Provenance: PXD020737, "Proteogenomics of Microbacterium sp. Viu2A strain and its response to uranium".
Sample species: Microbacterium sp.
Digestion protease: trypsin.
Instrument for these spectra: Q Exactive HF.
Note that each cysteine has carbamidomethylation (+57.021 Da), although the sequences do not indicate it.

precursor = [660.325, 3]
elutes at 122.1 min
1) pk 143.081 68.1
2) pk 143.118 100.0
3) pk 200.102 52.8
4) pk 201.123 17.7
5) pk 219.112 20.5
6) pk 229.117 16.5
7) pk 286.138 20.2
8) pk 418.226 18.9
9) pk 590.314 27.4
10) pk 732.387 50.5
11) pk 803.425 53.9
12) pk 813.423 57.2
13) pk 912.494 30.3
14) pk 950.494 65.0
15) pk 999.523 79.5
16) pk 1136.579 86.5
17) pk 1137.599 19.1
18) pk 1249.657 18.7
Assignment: VDTDAELDGIFAAATAAAEK - probable
Monoisotopic mass: 1977.9531 Da | Bond coverage: 5 of 19
Peak annotations: 418.226 y4, 590.314 y6, 732.387 y8, 803.425 y9, 950.494 y10, 286.138 internal LDG